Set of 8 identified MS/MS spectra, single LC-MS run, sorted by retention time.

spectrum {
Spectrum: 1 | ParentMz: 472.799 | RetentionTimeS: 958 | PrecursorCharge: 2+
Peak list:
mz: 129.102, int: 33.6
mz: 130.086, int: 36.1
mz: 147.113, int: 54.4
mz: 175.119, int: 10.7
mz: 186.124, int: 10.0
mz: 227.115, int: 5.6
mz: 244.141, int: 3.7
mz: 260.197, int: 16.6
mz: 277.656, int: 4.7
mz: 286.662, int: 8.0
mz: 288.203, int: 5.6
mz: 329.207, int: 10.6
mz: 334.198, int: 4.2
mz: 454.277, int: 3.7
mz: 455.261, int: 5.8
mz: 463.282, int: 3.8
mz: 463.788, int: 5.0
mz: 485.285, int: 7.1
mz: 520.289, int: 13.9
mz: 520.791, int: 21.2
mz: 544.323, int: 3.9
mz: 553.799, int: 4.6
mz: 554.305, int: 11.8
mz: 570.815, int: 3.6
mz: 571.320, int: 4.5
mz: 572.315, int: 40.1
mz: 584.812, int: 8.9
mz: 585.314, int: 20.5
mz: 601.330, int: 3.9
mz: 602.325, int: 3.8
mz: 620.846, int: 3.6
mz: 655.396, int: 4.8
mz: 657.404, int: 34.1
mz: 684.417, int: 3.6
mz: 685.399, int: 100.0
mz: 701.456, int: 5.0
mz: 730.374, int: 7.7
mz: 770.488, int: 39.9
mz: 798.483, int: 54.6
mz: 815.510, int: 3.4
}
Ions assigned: [(129.102, "y1-H2O"), (130.086, "y1-NH3"), (147.113, "y1"), (227.115, "b2-NH3"), (244.141, "b2"), (260.197, "y2"), (277.656, "b5-H2O^2+"), (286.662, "b5^2+"), (334.198, "b6-H2O^2+"), (463.788, "precursor-H2O^2+"), (485.285, "b4"), (544.323, "a5"), (554.305, "b5-H2O"), (572.315, "b5"), (657.404, "a6"), (685.399, "b6"), (701.456, "y6"), (770.488, "a7"), (798.483, "b7")]
Candidate sequences: {"SRIQSLIK": "99%"}
Calculated mass: 943.5815 Da | Matched intensity: 75% | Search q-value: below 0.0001 | Stretches of unproven order: S1-R2, I3-Q4

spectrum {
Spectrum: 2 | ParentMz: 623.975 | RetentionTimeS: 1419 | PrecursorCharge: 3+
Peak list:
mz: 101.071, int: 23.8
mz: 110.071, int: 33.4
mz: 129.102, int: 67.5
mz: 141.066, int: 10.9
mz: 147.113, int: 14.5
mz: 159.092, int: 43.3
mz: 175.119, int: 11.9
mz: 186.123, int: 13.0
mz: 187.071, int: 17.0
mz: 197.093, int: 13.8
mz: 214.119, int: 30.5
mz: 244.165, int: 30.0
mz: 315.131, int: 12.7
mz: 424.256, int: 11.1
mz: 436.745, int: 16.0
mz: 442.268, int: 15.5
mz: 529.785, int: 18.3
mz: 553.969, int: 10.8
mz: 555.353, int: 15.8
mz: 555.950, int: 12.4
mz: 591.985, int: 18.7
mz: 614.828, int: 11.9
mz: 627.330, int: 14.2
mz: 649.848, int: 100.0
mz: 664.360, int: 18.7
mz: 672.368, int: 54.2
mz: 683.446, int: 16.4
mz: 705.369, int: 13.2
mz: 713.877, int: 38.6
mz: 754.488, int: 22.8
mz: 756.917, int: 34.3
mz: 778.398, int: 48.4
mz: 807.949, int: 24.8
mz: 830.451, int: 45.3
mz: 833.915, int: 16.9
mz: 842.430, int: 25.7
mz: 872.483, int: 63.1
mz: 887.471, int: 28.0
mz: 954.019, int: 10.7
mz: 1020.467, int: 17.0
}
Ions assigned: [(101.071, "Q immonium"), (175.119, "y1"), (187.071, "b2"), (315.131, "b3"), (627.330, "int. PLRME"), (649.848, "y11^2+"), (672.368, "y6"), (705.369, "y12-NH3^2+"), (713.877, "y12^2+"), (778.398, "y13^2+"), (833.915, "y14-NH3^2+"), (842.430, "y14^2+")]
Candidate sequences: {"ADQEQPLRMEPELASR": "90%"}
Calculated mass: 1868.9051 Da | Matched intensity: 36% | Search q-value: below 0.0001 | Stretches of unproven order: A1-D2, P6-E10, P11-S15

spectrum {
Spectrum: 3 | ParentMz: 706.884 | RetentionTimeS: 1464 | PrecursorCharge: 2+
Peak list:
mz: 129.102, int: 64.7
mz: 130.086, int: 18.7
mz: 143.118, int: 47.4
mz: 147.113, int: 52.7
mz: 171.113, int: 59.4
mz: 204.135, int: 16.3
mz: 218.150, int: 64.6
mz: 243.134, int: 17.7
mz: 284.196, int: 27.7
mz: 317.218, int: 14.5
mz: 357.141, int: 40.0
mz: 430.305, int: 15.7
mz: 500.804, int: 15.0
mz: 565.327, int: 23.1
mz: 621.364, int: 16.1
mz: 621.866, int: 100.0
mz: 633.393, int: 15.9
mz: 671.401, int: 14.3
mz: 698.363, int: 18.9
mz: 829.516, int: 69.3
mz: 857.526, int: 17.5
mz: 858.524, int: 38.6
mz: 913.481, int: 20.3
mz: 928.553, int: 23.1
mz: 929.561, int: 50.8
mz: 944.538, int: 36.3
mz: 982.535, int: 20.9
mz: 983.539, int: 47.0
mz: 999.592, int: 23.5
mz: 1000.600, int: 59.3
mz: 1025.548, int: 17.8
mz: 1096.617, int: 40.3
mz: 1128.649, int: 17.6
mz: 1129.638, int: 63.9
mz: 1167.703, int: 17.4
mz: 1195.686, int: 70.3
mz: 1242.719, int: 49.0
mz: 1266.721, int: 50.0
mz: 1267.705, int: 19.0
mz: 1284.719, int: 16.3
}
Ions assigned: [(129.102, "y1-H2O"), (130.086, "y1-NH3"), (147.113, "y1"), (204.135, "y2"), (698.363, "precursor-NH3^2+"), (913.481, "y8")]
Candidate sequences: {"KTAAQYYAQLAGK": "90%"}
Calculated mass: 1411.7460 Da | Matched intensity: 14% | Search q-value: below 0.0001 | Stretches of unproven order: K1-Q5, Y6-A11
Looks chimeric with: AVLEAAGVRDIVAK/2 at m/z 706.42, with b2 171.113, y2 218.150, b3 284.196, y3 317.218, y4 430.305, y8 857.526, y9 928.553, b10 982.535, y10 999.592

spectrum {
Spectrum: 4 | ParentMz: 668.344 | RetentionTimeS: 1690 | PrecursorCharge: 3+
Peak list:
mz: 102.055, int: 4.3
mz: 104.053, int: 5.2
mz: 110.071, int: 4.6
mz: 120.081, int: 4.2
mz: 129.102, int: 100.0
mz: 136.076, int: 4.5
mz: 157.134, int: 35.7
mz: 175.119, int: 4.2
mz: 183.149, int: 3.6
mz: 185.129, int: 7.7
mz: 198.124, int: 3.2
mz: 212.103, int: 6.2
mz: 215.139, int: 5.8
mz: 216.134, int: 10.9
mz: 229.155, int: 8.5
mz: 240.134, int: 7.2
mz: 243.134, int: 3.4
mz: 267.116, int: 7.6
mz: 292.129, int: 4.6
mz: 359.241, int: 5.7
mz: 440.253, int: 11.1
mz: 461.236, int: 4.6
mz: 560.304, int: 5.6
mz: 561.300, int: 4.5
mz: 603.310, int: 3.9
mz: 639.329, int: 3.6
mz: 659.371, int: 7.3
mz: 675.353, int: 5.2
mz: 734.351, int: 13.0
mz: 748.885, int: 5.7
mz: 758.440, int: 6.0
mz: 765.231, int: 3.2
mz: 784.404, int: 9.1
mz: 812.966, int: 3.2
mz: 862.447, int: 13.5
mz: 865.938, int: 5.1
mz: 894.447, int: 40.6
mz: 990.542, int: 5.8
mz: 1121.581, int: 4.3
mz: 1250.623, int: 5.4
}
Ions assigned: [(102.055, "E immonium"), (104.053, "M immonium"), (120.081, "F immonium"), (136.076, "Y immonium"), (175.119, "y1"), (198.124, "b2-H2O"), (216.134, "b2"), (292.129, "int. GYA"), (359.241, "y3"), (561.300, "y9^2+"), (603.310, "y5"), (639.329, "y16^3+"), (675.353, "y11^2+"), (734.351, "y6"), (748.885, "y12^2+"), (784.404, "y13^2+"), (862.447, "y7"), (865.938, "y14^2+"), (894.447, "y15^2+"), (990.542, "y8"), (1121.581, "y9"), (1250.623, "y10")]
Candidate sequences: {"SKGYAFVEMKKMEDAIR": "99%"}
Calculated mass: 2002.0016 Da | Matched intensity: 42% | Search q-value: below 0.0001 | Stretches of unproven order: E13-D14, A15-I16

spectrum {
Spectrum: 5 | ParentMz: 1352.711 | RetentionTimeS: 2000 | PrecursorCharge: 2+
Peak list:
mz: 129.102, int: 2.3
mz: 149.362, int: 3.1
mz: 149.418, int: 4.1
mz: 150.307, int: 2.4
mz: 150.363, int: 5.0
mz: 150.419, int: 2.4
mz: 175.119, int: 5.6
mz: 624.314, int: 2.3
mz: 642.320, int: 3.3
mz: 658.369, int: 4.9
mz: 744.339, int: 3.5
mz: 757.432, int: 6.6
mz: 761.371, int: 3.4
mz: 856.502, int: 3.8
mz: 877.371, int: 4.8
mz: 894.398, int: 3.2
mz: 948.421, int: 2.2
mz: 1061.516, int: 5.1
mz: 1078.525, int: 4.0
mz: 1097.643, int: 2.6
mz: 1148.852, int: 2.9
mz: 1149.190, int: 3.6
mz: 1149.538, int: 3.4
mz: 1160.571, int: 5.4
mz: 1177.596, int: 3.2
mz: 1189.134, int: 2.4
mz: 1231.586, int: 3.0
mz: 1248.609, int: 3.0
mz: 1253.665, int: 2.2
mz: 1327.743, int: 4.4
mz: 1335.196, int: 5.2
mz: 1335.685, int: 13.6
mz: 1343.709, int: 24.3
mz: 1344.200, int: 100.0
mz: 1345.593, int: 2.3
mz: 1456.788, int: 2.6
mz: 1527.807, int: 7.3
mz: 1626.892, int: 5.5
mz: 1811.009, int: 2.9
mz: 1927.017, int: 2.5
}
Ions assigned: [(175.119, "y1"), (624.314, "b6-H2O"), (642.320, "b6"), (658.369, "y6"), (757.432, "y7"), (761.371, "b7-H2O"), (856.502, "y8"), (877.371, "b8-NH3"), (894.398, "b8"), (948.421, "b9-NH3"), (1061.516, "b10-NH3"), (1078.525, "b10"), (1097.643, "y10"), (1160.571, "b11-NH3"), (1177.596, "b11"), (1231.586, "b12-NH3"), (1248.609, "b12"), (1327.743, "y12"), (1343.709, "precursor-H2O^2+"), (1344.200, "precursor-NH3^2+"), (1456.788, "y13"), (1527.807, "y14"), (1626.892, "y15"), (1811.009, "y17")]
Candidate sequences: {"QAEQGKHDAIVAETEQLVVNNAALR": "90%"}
Calculated mass: 2703.3940 Da | Matched intensity: 78% | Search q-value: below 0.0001 | Stretches of unproven order: Q1-K6, H7-D8, A9-I10, T14-E15, Q16-L17, N20-L24

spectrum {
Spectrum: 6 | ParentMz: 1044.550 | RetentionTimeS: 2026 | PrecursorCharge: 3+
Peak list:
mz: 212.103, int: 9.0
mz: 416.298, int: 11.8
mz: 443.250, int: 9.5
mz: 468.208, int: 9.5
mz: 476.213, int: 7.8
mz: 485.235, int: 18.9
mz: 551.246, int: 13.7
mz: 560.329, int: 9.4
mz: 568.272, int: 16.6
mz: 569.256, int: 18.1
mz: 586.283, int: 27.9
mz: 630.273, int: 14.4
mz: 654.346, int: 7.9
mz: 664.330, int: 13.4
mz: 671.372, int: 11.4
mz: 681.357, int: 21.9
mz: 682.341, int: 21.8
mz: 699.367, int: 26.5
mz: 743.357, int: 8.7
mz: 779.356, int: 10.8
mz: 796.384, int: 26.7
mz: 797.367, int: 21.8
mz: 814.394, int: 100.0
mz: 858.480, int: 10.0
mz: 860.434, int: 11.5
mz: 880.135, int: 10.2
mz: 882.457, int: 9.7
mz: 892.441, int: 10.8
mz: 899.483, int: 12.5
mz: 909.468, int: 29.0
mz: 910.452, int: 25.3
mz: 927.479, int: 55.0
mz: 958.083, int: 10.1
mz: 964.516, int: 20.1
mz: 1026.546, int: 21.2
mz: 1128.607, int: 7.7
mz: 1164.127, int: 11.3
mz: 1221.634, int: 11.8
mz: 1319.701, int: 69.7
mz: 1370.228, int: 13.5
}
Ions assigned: [(212.103, "b3-H2O"), (416.298, "y3"), (476.213, "b5-H2O"), (858.480, "y15^2+"), (964.516, "y17^2+"), (1026.546, "b20^2+"), (1128.607, "y20^2+"), (1164.127, "y21^2+"), (1221.634, "y22^2+"), (1319.701, "y24^2+"), (1370.228, "y25^2+")]
Candidate sequences: {"ASAYTPVDATNIPDGRILPVEGTDFDLRK": "90%"}
Calculated mass: 3130.5935 Da | Matched intensity: 25% | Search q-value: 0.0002 | Stretches of unproven order: A1-Y4, P6-V7, T10-I12, P13-D14, G15-V20, E21-D26, L27-K29

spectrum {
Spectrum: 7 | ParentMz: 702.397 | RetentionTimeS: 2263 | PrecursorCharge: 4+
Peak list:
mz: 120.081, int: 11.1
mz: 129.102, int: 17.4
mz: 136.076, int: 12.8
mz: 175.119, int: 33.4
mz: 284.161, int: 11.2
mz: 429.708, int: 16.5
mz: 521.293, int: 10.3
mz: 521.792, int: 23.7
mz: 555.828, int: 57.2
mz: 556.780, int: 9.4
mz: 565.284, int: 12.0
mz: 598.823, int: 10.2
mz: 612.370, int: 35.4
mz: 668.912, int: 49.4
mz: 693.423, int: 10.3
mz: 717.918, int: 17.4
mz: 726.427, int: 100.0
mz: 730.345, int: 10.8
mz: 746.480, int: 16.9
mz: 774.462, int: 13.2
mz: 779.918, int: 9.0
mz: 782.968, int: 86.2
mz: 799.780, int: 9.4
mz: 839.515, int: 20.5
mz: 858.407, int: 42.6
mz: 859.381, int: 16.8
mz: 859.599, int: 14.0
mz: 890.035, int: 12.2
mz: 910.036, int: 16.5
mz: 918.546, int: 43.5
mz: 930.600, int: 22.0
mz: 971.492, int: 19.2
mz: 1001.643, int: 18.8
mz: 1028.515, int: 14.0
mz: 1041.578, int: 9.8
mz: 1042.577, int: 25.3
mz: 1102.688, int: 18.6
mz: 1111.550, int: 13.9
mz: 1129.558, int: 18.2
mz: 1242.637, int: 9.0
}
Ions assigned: [(175.119, "y1"), (429.708, "b8^2+"), (555.828, "y9^2+"), (565.284, "b11^2+"), (612.370, "y10^2+"), (668.912, "y11^2+"), (717.918, "y12-NH3^2+"), (726.427, "y12^2+"), (730.345, "b7"), (774.462, "y13-NH3^2+"), (782.968, "y13^2+"), (839.515, "y14^2+"), (858.407, "b8"), (890.035, "y15^2+"), (910.036, "y16-NH3^2+"), (918.546, "y16^2+"), (971.492, "b9"), (1028.515, "b10"), (1111.550, "b11-H2O"), (1129.558, "b11"), (1242.637, "b12")]
Candidate sequences: {"ATTDRANQIGTLLDILPGQVRELRR": "90%"}
Calculated mass: 2805.5573 Da | Matched intensity: 70% | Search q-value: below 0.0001 | Stretches of unproven order: A1-N7, P17-R24

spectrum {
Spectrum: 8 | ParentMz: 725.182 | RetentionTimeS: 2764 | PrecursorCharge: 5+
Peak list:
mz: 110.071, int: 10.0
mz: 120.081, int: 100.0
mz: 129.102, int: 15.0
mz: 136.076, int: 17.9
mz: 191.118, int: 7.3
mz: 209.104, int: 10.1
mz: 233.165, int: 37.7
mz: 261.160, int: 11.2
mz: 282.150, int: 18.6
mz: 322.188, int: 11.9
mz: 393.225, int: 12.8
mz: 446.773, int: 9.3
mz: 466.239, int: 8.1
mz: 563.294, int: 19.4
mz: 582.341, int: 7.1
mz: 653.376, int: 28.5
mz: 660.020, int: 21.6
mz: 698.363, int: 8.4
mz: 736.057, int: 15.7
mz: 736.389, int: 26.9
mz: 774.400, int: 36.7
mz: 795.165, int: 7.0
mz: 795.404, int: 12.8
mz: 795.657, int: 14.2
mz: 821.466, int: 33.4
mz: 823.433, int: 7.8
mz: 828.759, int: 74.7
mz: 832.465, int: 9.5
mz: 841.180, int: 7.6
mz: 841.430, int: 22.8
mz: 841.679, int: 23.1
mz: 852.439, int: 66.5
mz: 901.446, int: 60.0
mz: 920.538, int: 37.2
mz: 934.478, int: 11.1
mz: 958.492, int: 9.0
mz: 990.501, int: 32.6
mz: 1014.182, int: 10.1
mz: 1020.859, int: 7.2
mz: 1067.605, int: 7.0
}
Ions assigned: [(110.071, "H immonium"), (120.081, "F immonium"), (136.076, "Y immonium"), (209.104, "int. AH"), (233.165, "a2"), (261.160, "b2"), (282.150, "y5^2+"), (322.188, "int. LAH"), (393.225, "int. LAHA"), (466.239, "y4"), (563.294, "y5"), (582.341, "b5"), (653.376, "b6"), (660.020, "y17^3+"), (698.363, "y18^3+"), (736.057, "y19^3+"), (736.389, "y19^3+ iso1"), (774.400, "y20^3+"), (821.466, "b8"), (828.759, "y21^3+"), (832.465, "y8"), (852.439, "y22^3+"), (901.446, "y23^3+"), (920.538, "b9"), (934.478, "y24^3+"), (990.501, "y26^3+"), (1014.182, "y27^3+"), (1067.605, "b10")]
Candidate sequences: {"FILAHAPAVFAYDLDGRWKEFRADVGLPFGSR": "90%"}
Calculated mass: 3620.8681 Da | Matched intensity: 84% | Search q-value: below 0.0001 | Stretches of unproven order: F1-I2, L3-H5, P7-A8, G16-D24, V25-L27, F29-R32

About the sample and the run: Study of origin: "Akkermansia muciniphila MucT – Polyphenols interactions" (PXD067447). The sample was prepared from Akkermansia muciniphila ATCC BAA-835. Conditions of this sample: strain: MucT (ATCC BAA-835); material: cells; medium: basal medium; treatment: vehicle control; time: 12 h. Enzyme used for proteolysis: trypsin. The instrument was Orbitrap Exploris 480, and the fragmentation method was HCD.